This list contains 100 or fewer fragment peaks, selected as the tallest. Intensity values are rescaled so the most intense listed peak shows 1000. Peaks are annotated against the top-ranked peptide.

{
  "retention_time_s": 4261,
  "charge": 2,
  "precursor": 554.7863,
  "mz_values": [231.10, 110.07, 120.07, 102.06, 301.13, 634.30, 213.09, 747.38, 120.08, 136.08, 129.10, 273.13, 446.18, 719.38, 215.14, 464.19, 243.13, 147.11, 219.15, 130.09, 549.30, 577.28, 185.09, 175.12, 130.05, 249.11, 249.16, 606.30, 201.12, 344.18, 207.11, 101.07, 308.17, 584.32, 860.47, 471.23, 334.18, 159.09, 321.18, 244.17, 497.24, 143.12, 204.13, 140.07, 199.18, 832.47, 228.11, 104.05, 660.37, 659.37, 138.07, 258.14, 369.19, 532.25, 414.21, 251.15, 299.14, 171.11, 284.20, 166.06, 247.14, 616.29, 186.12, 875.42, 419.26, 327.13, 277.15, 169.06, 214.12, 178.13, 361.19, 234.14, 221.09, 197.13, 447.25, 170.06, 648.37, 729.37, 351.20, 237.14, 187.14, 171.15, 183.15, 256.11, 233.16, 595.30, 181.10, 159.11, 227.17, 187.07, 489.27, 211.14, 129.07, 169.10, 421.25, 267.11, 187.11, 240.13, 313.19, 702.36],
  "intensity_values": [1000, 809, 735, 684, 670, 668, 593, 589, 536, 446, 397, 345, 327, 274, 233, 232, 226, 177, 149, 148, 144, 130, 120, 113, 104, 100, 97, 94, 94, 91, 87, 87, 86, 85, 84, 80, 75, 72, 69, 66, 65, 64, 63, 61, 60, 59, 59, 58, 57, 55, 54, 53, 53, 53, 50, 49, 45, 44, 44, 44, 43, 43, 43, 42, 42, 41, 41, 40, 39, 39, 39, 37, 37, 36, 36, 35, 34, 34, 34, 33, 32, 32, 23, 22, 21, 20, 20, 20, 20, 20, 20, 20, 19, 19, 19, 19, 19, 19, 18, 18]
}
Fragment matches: {"y1-H2O": 102.06, "imm H": 110.07, "y1": 120.07, "imm Y": 136.08, "int(IG-CO)": 143.12, "int(IG)": 171.11, "int(II-CO)": 199.18, "int(IE-CO)": 215.14, "int(II)": 227.17, "y2-H2O": 231.10, "int(IE)": 243.13, "y2": 249.11, "int(YI-CO)": 249.16, "a2": 273.13, "int(YI)": 277.15, "int(IGI)": 284.20, "int(YY-CO)": 299.14, "b2": 301.13, "int(YY)": 327.13, "int(YIG)": 334.18, "y3-H2O": 344.18, "b3-H2O": 446.18, "b3": 464.19, "int(YYIG)": 497.24, "b4": 577.28, "a5": 606.30, "b5-H2O": 616.29, "b5": 634.30, "a6": 719.38, "b6-H2O": 729.37, "b6": 747.38, "a7": 832.47, "b7": 860.47}
What it could be:
- HYYIGIIET - 0.99
Elemental formula: C53H77N11O15
Calculated mass: 1107.5601 Da
Backbone bonds with an ion: 7 of 8
From protein: Ceruloplasmin (CP, P00450)
Measured neutral mass: 1107.558 Da
Order not shown by the fragments: H1-Y2

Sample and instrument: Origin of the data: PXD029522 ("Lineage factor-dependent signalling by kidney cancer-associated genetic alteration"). The sample material stems from Homo sapiens. Sample conditions: material: cells; health: clear cell renal cell carcinoma; treatment: rabbit IgG control pull-down. Digested with trypsin. MS2 spectra: HCD, acquired on Q Exactive.